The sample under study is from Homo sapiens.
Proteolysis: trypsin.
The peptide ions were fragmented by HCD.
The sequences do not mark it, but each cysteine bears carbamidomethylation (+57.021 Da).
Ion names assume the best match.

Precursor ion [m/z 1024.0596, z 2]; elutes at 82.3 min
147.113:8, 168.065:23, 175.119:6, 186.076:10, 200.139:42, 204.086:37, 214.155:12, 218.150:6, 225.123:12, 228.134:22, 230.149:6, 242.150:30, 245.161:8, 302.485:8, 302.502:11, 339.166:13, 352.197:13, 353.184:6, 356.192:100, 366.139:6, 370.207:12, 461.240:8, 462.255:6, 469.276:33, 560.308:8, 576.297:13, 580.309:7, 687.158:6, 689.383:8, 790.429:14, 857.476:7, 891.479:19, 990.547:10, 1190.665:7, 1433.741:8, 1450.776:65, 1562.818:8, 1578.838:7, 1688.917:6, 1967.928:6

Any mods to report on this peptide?
No modifications to list.

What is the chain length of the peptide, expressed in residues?
Number of residues: 18.

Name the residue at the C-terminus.
Lysine (K).

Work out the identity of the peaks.
147.11 is y1, 200.14 is a2, 214.16 is int(LQ-28), 228.13 is b2, 242.15 is int(LQ), 339.17 is b3-17, 356.19 is b3, 370.21 is int(QLQ), 461.24 is int(PYSL), 462.26 is y4, 469.28 is b4, 560.31 is int(PYSLV), 576.30 is y5, 580.31 is b5-17, 689.38 is y6, 790.43 is y7, 891.48 is y8, 990.55 is y9, 1190.67 is y11, 1433.74 is y13-17, 1450.78 is y13, 1578.84 is y14

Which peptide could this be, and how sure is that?
NLQLQPYSLVTTLNSDLK 99%

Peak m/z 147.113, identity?
m/z 147.113 = y1; the last residue (K), charge 1+.

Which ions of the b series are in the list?
b2, b3 and b4.

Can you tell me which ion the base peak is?
m/z 356.192 is assigned as b3, that is, the first 3 residues (NLQ), charge 1+.